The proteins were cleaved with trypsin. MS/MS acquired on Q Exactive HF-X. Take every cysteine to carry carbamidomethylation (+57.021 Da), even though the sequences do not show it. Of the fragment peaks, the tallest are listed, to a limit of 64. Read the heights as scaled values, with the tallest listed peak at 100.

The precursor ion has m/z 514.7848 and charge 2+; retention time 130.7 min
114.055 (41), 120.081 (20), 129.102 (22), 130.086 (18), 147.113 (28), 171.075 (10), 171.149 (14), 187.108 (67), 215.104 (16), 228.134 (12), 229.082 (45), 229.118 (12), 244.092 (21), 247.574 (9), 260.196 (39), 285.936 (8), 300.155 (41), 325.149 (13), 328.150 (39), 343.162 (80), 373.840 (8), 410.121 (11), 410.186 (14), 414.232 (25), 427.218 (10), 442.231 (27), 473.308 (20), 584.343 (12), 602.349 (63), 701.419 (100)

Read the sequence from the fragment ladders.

The 2+ precursor ion, m/z 514.7848, has neutral mass 1027.555 Da.

The y series goes from the C-terminus, and its starting value is water plus a proton (19.018):
y1 147.113: +128.095 = K
y2 260.196: +113.083 = L/I
y4 473.308: +213.112 = a gap that may be G + R, or N + V (this step gives no order)
y5 602.349: +129.041 = E
y6 701.419: +99.070 = V
What remains between the final y ion and the whole peptide (MH+)? 327.14 = a gap, left open

The b series is read from the N-terminus and starts from a proton (1.007):
b1 114.055: +113.048 = A with the terminal +42.01
b2 229.082: +115.027 = D
b3 328.150: +99.068 = V
b4 427.218: +99.068 = V

The steps fix [+42.0106]-ADVVE<213.112>LK, where a mass stands for residues that they leave open. Each L may be isoleucine.

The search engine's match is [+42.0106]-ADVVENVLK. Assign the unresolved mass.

Gap 213.112 -> NV (213.111)
Peptide mass: 1027.555 Da (calculated).

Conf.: confident
Fragment annotation: {"114.06": "b(1)", "129.10": "y(1)-H2O", "130.09": "y(1)-NH3", "147.11": "y(1)", "187.11": "DV-CO internal", "215.10": "DV internal", "229.08": "b(2)", "229.12": "VE internal", "244.09": "EN internal", "260.20": "y(2)", "300.16": "a(3)", "325.15": "VEN-H2O internal", "328.15": "b(3)", "343.16": "VEN internal", "427.22": "b(4)", "442.23": "VVEN internal", "473.31": "y(4)", "584.34": "y(5)-H2O", "602.35": "y(5)", "701.42": "y(6)"}